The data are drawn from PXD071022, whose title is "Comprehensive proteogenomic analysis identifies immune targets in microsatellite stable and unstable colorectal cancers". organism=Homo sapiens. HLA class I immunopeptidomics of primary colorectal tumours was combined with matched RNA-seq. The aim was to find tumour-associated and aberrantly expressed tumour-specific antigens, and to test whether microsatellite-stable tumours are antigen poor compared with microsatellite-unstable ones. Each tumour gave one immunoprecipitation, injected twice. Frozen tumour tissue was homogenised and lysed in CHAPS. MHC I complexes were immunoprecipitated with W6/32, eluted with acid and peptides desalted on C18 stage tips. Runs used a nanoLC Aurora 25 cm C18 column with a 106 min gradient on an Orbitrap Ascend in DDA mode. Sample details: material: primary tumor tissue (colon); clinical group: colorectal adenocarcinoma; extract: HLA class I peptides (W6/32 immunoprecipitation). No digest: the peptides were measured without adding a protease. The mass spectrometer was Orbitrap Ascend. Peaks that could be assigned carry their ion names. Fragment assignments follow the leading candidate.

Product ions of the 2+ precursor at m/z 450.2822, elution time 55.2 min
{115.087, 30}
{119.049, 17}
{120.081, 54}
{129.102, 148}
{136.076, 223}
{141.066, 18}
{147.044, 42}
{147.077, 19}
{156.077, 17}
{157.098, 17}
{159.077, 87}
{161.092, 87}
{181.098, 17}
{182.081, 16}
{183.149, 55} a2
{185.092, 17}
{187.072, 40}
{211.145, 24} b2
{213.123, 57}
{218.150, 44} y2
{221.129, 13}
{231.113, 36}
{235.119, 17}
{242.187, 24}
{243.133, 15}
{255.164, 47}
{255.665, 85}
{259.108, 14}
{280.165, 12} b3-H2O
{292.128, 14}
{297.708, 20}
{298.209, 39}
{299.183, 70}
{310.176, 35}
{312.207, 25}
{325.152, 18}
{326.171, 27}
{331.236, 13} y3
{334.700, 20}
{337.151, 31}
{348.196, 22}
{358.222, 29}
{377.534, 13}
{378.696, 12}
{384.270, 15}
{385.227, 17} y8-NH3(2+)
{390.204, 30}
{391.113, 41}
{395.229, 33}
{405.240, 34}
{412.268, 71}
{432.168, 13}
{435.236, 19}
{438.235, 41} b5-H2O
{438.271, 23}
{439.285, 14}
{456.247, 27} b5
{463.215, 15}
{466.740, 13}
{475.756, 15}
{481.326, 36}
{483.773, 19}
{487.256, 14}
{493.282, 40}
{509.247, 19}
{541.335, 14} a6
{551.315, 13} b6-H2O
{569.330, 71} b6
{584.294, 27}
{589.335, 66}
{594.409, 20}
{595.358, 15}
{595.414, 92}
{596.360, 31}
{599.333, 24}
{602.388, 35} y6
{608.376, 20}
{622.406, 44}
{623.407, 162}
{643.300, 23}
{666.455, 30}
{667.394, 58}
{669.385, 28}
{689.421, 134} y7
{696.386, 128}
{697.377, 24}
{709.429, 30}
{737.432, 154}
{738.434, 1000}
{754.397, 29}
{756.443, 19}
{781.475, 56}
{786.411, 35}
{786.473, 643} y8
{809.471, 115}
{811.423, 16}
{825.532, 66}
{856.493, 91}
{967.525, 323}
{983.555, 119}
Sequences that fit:
1. IPSGTILKA, 0.99
Modified residues: none
Chemical formula: C41H74N10O12
Error: +1.2 ppm
Share of listed intensity explained: 19%
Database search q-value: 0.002
Protein match: Acyl-CoA dehydrogenase family member 10 (ACAD10, Q6JQN1)
Residues: 70-78
Measured neutral mass: 898.550 Da
Looks chimeric with: AARLPLDAA (2+), giving y2 161.092, b3 299.183, b4 412.268, b6 622.406, b7 737.432